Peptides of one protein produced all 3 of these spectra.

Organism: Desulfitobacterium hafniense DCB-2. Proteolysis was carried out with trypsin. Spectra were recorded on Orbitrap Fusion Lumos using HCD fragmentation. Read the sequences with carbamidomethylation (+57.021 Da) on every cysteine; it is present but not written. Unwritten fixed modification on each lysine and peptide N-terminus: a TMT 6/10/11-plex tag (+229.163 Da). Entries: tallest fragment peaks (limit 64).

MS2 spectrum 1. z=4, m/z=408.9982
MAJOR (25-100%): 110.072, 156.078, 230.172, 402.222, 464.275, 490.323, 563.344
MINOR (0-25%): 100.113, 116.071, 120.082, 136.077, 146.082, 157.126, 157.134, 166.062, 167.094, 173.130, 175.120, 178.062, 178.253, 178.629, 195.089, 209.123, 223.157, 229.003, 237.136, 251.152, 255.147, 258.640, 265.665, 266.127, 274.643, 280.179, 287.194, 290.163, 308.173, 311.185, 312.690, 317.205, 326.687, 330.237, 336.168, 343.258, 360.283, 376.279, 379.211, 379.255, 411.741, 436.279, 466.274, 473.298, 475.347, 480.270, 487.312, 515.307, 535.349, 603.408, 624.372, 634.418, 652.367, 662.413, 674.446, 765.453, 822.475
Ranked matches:
#1 GDIHLGHALNK, probability 0.99
Fragment assignments:
376.279 → y1
490.323 → y2
603.408 → y3
674.446 → y4
287.194 → b1
402.222 → b2
515.307 → b3
652.367 → b4
326.687 → b4(2+)
765.453 → b5
822.475 → b6
411.741 → b6(2+)
480.270 → b7(2+)
473.298 → y2-17
487.312 → a3
624.372 → a4
167.094 → int(GH-28)
195.089 → int(GH)
223.157 → int(IH-28)
251.152 → int(IH)
266.127 → int(GHA)
308.173 → int(HLG)
379.211 → int(LGHA)
110.072 → imm(H)
230.172 → whole tag

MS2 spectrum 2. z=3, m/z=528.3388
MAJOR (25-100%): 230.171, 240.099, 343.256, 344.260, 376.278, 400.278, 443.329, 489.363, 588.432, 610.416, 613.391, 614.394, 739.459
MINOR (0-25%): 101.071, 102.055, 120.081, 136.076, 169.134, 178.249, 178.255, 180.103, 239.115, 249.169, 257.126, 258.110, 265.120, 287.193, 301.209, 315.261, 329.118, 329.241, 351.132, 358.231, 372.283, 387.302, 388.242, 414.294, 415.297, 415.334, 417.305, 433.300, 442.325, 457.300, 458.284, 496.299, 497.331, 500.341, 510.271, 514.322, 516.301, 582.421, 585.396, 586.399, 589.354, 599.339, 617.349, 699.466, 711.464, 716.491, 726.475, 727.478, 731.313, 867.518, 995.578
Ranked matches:
#1 GLPIEQQVIK, probability 0.99
Fragment assignments:
376.278 → y1
489.363 → y2
588.432 → y3
716.491 → y4
287.193 → b1
400.278 → b2
497.331 → b3
610.416 → b4
739.459 → b5
867.518 → b6
995.578 → b7
699.466 → y4-17
372.283 → a2
582.421 → a4
711.464 → a5
101.071 → imm(Q)
102.055 → imm(E)
230.171 → whole tag

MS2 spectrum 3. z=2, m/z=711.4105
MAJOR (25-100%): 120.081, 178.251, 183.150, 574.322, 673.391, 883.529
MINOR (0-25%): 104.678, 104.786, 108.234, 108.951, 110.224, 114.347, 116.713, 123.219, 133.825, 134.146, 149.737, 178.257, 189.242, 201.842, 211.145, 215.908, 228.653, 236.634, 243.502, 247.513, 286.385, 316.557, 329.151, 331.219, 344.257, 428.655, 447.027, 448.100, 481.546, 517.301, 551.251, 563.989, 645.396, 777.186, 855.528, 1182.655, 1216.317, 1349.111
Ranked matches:
#1 TWGVPIPIFY, probability 0.99
Fragment assignments:
329.151 → y2
331.219 → b1
517.301 → b2
574.322 → b3
673.391 → b4
883.529 → b6
645.396 → a4
855.528 → a6
183.150 → int(PI-28)
211.145 → int(PI)
120.081 → imm(F)

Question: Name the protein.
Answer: Isoleucine--tRNA ligase (ileS, B8FT35).

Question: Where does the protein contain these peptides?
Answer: GDIHLGHALNK (61-71), GLPIEQQVIK (98-107), TWGVPIPIFY (457-466).

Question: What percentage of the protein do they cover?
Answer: The peptides include 31 of the 922 residues of the protein (3%).